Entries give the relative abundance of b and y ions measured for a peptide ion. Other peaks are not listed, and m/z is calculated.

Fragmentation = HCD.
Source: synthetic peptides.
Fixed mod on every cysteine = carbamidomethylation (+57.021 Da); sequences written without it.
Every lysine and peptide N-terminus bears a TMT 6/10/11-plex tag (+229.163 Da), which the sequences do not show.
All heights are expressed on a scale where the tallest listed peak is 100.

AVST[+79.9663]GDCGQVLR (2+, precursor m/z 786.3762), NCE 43
175.119 81 y1
288.203 13 y2
301.207 100 b1
387.271 5 y3
400.276 55 b2
487.308 14 b3
515.330 3 y4
572.352 11 y5
732.382 61 y6
840.370 3 b6
847.409 3 y7
904.431 8 y8

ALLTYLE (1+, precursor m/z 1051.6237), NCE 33
261.145 5 y2
301.207 67 b1
414.291 100 b2
527.375 80 b3
628.423 66 b4
791.486 21 b5
904.570 6 b6

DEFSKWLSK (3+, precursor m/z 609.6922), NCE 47
345.197 100 b1
376.276 52 y1
463.308 74 y2
474.240 71 b2
533.303 21 b5(2+)
560.368 3 y5(2+)
576.392 35 y3
603.884 4 y6(2+)
621.308 28 b3
626.342 7 b6(2+)
677.418 3 y7(2+)
682.884 3 b7(2+)
708.340 23 b4
741.940 3 y8(2+)
762.471 24 y4

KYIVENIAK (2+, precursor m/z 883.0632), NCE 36
376.276 98 y1
447.313 75 y2
587.428 74 b1
603.368 56 b6(2+)
674.440 52 y4
750.491 77 b2
803.482 56 y5
863.576 85 b3
902.551 41 y6
962.644 57 b4
1015.635 35 y7
1091.687 82 b5
1178.698 57 y8
1205.729 100 b6
1318.813 58 b7
1389.851 69 b8

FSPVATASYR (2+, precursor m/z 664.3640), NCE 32
175.119 67 y1
338.182 6 y2
377.239 76 b1
425.214 5 y3
464.271 69 b2
496.251 11 y4
597.299 10 y5
660.392 36 b4
668.336 16 y6
731.429 42 b5
767.405 8 y7
832.477 28 b6
864.457 97 y8
903.514 26 b7
951.489 100 y9
990.546 32 b8

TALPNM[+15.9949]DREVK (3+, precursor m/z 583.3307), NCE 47
331.218 41 b1
376.276 52 y1
380.748 23 y4(2+)
402.255 100 b2
438.261 8 y5(2+)
475.344 26 y2
515.339 82 b3
604.387 18 y3
612.392 1 b4
726.435 6 b5
760.488 2 y4

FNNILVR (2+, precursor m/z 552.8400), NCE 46
175.119 81 y1
274.187 7 y2
377.239 14 b1
387.271 7 y3
491.282 38 b2
500.355 4 y4
605.324 100 b3
614.398 4 y5
718.409 25 b4
728.441 7 y6
831.493 7 b5

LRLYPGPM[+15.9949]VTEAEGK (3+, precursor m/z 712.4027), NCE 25
376.276 14 y1
388.255 14 b4(2+)
433.297 93 y2
465.292 7 b6(2+)
513.819 7 b7(2+)
562.340 71 y3
587.336 50 b8(2+)
603.815 14 y9(2+)
633.377 100 y4
636.870 64 b9(2+)
680.853 43 y11(2+)
687.394 64 b10(2+)
751.916 93 b11(2+)
762.419 50 y5
775.503 21 b4
787.434 57 b12(2+)
851.955 57 b13(2+)
863.467 43 y6
880.466 7 b14(2+)
929.577 14 b6
962.536 14 y7

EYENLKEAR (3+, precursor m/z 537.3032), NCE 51
175.119 100 y1
246.156 82 y2
359.213 93 b1
375.199 12 y3
480.295 1 y6(2+)
522.276 56 b2
544.817 1 y7(2+)
618.355 3 b6(2+)
626.348 2 y8(2+)
651.319 60 b3
732.457 2 y4
765.362 52 b4
878.446 12 b5
959.584 1 y6
1088.626 2 y7

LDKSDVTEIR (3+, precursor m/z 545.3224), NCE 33
175.119 23 y1
288.203 63 y2
343.254 3 b1
408.273 2 b3(2+)
458.281 11 b2
509.303 46 b5(2+)
518.293 2 y4
558.837 10 b6(2+)
588.843 18 y8(2+)
609.361 14 b7(2+)
617.362 18 y5
646.356 7 y9(2+)
673.882 100 b8(2+)
730.424 15 b9(2+)
732.389 1 y6
819.421 2 y7